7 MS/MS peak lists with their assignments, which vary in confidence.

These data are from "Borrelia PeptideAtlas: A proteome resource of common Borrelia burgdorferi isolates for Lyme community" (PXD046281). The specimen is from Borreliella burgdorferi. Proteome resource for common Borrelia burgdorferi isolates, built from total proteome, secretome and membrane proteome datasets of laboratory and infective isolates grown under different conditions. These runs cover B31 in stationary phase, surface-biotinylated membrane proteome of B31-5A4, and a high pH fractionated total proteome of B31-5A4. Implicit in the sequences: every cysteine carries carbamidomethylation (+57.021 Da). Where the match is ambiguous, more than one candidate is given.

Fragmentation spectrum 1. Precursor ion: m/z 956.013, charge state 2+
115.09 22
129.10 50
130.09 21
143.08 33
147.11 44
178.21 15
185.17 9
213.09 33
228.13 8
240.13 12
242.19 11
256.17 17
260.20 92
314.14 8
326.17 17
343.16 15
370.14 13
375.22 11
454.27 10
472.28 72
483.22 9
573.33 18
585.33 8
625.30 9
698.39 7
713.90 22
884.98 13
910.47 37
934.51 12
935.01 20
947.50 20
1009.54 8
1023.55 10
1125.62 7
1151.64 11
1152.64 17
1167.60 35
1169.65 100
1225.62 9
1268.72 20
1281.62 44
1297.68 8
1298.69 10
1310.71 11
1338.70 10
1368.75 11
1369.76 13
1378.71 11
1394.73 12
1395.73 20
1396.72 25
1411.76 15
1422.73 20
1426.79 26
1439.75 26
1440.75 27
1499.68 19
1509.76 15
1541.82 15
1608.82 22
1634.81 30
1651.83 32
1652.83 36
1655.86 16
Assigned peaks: 147.11 is y1 | 260.20 is y2 | 375.22 is y3 | 472.28 is y4 | 573.33 is y5 | 1169.65 is y10 | 585.33 is y10++ | 1268.72 is y11 | 1369.76 is y12 | 1426.79 is y13 | 713.90 is y13++ | 1541.82 is y14 | 1338.70 is b12 | 1439.75 is b13 | 1651.83 is b15 | 129.10 is y1-H2O | 130.09 is y1-NH3 | 242.19 is y2-H2O | 454.27 is y4-H2O | 1151.64 is y10-H2O | 1152.64 is y10-NH3 | 1634.81 is b15-NH3 | 1310.71 is a12 | 1411.76 is a13 | 947.50 is prec-NH3++ | 213.09 is int PD | 314.14 is int TPD | 326.17 is int PDL | 698.39 is int PTREIT | 1440.75 is b13 isotope | 1652.83 is b15 isotope
Proposed peptide: [Acetyl]-VLN[Deamidated]DGTVPTREITPDLK 90%
PTMs: acetylation on the N-terminus and deamidation on N3 | Elemental formula: C83H139N21O30 | Share of listed intensity explained: 60%

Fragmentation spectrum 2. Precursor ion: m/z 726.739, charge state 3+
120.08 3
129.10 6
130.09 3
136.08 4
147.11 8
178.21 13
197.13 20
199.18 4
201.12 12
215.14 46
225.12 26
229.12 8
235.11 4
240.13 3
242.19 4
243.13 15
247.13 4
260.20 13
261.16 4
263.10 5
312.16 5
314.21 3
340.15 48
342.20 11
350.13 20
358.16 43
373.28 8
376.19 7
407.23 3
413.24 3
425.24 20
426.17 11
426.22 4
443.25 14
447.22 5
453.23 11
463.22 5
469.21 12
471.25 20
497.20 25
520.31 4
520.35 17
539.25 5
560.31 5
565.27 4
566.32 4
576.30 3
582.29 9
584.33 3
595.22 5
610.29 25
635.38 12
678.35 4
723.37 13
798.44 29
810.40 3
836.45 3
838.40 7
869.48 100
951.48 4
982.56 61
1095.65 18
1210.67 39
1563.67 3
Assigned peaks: 147.11 is y1 | 260.20 is y2 | 373.28 is y3 | 520.35 is y4 | 635.38 is y5 | 798.44 is y6 | 869.48 is y7 | 982.56 is y8 | 1095.65 is y9 | 1210.67 is y10 | 129.10 is y1-H2O | 130.09 is y1-NH3 | 242.19 is y2-H2O | 836.45 is b8-H2O | 340.15 is int ELD-H2O | 342.20 is int LDL | 350.13 is int AYD | 358.16 is int ELD | 376.19 is int DFI | 413.24 is int DLIA | 426.17 is int YDF | 463.22 is int IAYD | 471.25 is int ELDL | 497.20 is int AYDF | 539.25 is int YDFI | 584.33 is int PGISTK | 120.08 is F immonium | 136.08 is Y immonium
Proposed peptide: [Acetyl]-VPGISTKELDLIAYDFIIK selected as M+1 90%
PTMs: acetylation on the N-terminus | Elemental formula: C103H165N21O30 | Share of listed intensity explained: 61%

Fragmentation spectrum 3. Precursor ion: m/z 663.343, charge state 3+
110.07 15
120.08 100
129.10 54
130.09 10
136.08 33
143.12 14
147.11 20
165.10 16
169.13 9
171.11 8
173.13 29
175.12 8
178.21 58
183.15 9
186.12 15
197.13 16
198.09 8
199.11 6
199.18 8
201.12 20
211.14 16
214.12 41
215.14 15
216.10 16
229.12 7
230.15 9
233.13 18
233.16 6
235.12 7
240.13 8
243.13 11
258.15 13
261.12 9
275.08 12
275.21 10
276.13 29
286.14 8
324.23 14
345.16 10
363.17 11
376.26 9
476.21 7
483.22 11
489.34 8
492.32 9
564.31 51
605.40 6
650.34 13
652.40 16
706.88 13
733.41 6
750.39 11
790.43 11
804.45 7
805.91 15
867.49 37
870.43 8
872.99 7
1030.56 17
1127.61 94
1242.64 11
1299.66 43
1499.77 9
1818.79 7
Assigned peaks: 147.11 is y1 | 275.21 is y2 | 376.26 is y3 | 489.34 is y4 | 652.40 is y5 | 867.49 is y7 | 1030.56 is y8 | 1127.61 is y9 | 564.31 is y9++ | 1242.64 is y10 | 1299.66 is y11 | 650.34 is y11++ | 706.88 is y12++ | 1499.77 is y13 | 750.39 is y13++ | 129.10 is y1-H2O | 130.09 is y1-NH3 | 805.91 is y14-NH3++ | 143.12 is int LG-CO | 171.11 is int LG | 173.13 is int SL-CO | 197.13 is int LT-H2O | 198.09 is int QS-H2O | 201.12 is int SL | 215.14 is int LT | 216.10 is int QS | 230.15 is int TK | 233.13 is int PY-CO | 240.13 is int SLG-H2O | 258.15 is int SLG | 261.12 is int PY | 276.13 is int FQ | 286.14 is int LGD | 345.16 is int FQS-H2O | 363.17 is int FQS | 476.21 is int PYSQ | 120.08 is F immonium | 136.08 is Y immonium
Proposed peptide: [Acetyl]-GIFQSLGDPYSQYLTKK selected as M+1 95%
PTMs: acetylation on the N-terminus | Elemental formula: C92H139N21O28 | Share of listed intensity explained: 71%

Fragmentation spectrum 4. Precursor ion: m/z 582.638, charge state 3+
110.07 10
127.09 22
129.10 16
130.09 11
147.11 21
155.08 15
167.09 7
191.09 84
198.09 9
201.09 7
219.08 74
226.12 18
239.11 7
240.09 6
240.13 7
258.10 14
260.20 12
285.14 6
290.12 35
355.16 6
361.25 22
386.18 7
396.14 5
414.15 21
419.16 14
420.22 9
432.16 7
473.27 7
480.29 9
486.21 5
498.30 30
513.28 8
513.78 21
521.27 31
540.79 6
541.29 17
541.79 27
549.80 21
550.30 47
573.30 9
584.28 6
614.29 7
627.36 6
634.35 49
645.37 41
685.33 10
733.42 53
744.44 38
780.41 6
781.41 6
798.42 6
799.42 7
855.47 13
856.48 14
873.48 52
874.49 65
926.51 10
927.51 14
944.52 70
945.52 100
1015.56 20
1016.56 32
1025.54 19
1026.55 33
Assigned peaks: 147.11 is y1 | 260.20 is y2 | 361.25 is y3 | 498.30 is y4 | 645.37 is y5 | 744.44 is y6 | 873.48 is y7 | 944.52 is y8 | 1015.56 is y9 | 129.10 is y1-H2O | 130.09 is y1-NH3 | 480.29 is y4-H2O | 627.36 is y5-H2O | 855.47 is y7-H2O | 926.51 is y8-H2O | 386.18 is int FHT | 110.07 is H immonium | 856.48 is y7-H2O isotope | 874.49 is y7 isotope | 927.51 is y8-H2O isotope | 945.52 is y8 isotope | 1016.56 is y9 isotope
Proposed peptide: [Acetyl]-SEAIRMAAEVFHTLK selected as M+1 99%
PTMs: acetylation on the N-terminus | Elemental formula: C77H125N21O23S | Share of listed intensity explained: 44%

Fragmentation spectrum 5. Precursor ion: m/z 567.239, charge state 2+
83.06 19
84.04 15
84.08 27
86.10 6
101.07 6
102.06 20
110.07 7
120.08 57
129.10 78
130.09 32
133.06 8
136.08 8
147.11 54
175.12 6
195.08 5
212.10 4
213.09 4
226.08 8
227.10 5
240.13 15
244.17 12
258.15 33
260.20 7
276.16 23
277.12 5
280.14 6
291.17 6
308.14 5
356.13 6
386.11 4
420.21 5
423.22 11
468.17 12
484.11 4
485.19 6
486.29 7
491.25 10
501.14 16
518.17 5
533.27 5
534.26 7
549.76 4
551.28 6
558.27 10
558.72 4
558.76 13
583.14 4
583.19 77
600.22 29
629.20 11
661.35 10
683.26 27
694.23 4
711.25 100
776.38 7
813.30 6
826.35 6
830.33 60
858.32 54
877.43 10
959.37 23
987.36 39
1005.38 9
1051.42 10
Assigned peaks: no ion series assigned
Proposed peptide: none found

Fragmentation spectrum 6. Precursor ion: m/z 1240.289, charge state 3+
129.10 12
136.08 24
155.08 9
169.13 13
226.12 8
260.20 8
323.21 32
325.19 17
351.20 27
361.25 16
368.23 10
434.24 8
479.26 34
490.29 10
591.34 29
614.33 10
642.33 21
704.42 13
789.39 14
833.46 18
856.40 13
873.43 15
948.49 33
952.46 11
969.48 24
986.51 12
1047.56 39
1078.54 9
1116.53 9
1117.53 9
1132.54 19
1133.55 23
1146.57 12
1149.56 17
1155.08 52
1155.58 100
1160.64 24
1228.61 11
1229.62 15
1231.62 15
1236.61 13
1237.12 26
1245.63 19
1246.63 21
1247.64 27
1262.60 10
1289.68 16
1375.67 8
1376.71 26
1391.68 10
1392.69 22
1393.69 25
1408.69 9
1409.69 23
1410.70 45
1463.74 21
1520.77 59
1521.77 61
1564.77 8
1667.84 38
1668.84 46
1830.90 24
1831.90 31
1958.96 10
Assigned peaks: 260.20 is y2 | 361.25 is y3 | 490.29 is y4 | 591.34 is y5 | 704.42 is y6 | 833.46 is y7 | 948.49 is y8 | 1047.56 is y9 | 1160.64 is y10 | 1289.68 is y11 | 1376.71 is y12 | 1463.74 is y13 | 1520.77 is y14 | 1667.84 is y15 | 1830.90 is y16 | 1958.96 is y17 | 1155.08 is y21++ | 1236.61 is y22++ | 1247.64 is b10 | 1410.70 is b11 | 1564.77 is b13 | 129.10 is y1-H2O | 1146.57 is y21-NH3++ | 226.12 is b2-H2O | 1117.53 is b9-NH3 | 1392.69 is b11-H2O | 1393.69 is b11-NH3 | 155.08 is int PG | 325.19 is int PVQ | 351.20 is int PGPV | 479.26 is int PGPVQ | 642.33 is int PGPVQY | 136.08 is Y immonium | 1155.58 is y21++ isotope | 1237.12 is y22++ isotope | 1521.77 is y14 isotope | 1668.84 is y15 isotope | 1831.90 is y16 isotope
Proposed peptide: DKW[Oxidation]ALNNLYLYPGPVQYFGSSEIVDEITETLK 99%
PTMs: oxidation on W3 | Elemental formula: C172H256N38O54 | Share of listed intensity explained: 73%

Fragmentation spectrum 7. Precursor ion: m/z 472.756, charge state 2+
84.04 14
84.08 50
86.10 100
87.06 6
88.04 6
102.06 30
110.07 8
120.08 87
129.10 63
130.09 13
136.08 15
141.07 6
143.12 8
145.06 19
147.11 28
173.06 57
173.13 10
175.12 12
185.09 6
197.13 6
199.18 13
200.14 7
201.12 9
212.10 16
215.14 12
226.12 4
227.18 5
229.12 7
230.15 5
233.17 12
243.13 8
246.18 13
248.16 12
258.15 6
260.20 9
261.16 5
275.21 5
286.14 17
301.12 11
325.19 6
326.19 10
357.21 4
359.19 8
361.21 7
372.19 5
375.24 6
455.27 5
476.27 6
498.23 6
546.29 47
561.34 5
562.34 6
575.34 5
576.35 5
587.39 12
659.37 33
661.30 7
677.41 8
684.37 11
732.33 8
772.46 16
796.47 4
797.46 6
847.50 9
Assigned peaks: 147.11 is y1 | 246.18 is y2 | 361.21 is y3 | 546.29 is y5 | 659.37 is y6 | 772.46 is y7 | 129.10 is y1-H2O | 130.09 is y1-NH3 | 301.12 is int GQD | 84.04 is E-H2O immonium | 84.08 is K-NH3 immonium | 86.10 is L/I immonium | 88.04 is D immonium | 102.06 is E immonium
Proposed peptide: [Acetyl]-ELLGQDVK selected as M+1 90%
PTMs: acetylation on the N-terminus | Elemental formula: C41H70N10O15 | Share of listed intensity explained: 45%